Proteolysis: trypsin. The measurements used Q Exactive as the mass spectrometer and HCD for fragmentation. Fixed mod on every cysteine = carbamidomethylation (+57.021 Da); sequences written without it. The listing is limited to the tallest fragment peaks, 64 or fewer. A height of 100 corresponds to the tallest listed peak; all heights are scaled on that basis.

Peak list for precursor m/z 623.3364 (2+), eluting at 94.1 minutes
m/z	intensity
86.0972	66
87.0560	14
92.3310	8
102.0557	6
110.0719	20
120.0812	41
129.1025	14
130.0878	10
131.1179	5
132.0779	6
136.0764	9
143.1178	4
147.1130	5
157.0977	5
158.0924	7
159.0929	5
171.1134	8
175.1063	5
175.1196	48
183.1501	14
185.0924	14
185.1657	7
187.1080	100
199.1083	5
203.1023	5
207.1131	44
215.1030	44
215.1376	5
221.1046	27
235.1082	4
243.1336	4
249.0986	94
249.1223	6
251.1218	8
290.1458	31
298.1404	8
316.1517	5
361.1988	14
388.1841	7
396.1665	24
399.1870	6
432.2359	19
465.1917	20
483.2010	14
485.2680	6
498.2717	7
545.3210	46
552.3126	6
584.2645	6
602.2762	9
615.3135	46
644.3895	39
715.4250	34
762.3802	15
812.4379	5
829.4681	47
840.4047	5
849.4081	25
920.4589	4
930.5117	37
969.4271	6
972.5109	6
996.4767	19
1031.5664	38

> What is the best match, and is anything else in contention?
1) DVTTNAVLAWR - confident, 99%

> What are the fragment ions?
175.1196 [y1] | 361.1988 [y2] | 432.2359 [y3] | 545.3210 [y4] | 644.3895 [y5] | 715.4250 [y6] | 829.4681 [y7] | 930.5117 [y8] | 1031.5664 [y9] | 215.1030 [b2] | 316.1517 [b3] | 602.2762 [b6] | 158.0924 [y1-NH3] | 812.4379 [y7-NH3] | 298.1404 [b3-H2O] | 399.1870 [b4-H2O] | 584.2645 [b6-H2O] | 187.1080 [a2] | 143.1178 [int AV-CO] | 171.1134 [int AV] | 175.1063 [int TT-CO] | 185.0924 [int TT-H2O] | 203.1023 [int TT] | 388.1841 [int TTNA] | 86.0972 [immonium L/I] | 87.0560 [immonium N] | 159.0929 [immonium W]

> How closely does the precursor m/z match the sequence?
By calculation the m/z is 623.3329, which means an error of +5.5 ppm.

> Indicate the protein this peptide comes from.
BC005685 protein (BC005685, Q99J11), residues 206 to 216.

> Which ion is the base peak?
m/z 187.1080 is identified as a2, representing the first 2 residues (DV), charge 1+, minus CO.